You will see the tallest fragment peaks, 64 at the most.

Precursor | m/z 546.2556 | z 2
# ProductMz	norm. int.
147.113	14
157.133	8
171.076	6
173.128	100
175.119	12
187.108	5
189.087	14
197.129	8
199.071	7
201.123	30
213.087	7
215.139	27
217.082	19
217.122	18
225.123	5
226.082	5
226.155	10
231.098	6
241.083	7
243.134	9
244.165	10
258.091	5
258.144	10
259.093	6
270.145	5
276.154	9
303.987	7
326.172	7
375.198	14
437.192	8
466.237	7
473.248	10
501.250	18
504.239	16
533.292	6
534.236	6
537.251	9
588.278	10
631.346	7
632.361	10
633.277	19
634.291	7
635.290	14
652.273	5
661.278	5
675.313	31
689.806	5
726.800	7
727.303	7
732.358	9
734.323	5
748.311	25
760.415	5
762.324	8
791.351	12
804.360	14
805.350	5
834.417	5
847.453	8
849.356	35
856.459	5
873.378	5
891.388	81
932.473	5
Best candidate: SLSESSPC[Carbamidomethyl]PK
Assignment confidence: 0.99
Molecular formula: C44H74N12O18S; Error: +0.2 ppm; Backbone bonds with an ion: 7 of 9; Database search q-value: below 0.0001; Taxon: Bos taurus; Observed mass: 1090.497 Da; Order not shown by the fragments: S1-L2, P7-C8
Fragment ions: y1 (147.113) | a2 (173.128) | SE-CO internal (189.087) | SE-H2O internal (199.071) | b2 (201.123) | SE internal (217.082) | y2-H2O (226.155) | y2 (244.165) | PC[Carbamidomethyl] internal (258.091) | b3-H2O (270.145) | y8-H2O++ (437.192) | y4 (501.250) | precursor-H2O++ (537.251) | y5 (588.278) | y6 (675.313) | y7 (804.360) | y8-H2O (873.378) | y8 (891.388)

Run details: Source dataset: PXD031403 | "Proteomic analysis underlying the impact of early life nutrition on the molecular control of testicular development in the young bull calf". Species: Bos taurus. enzyme=trypsin. Which instrument and fragmentation? Q Exactive and HCD.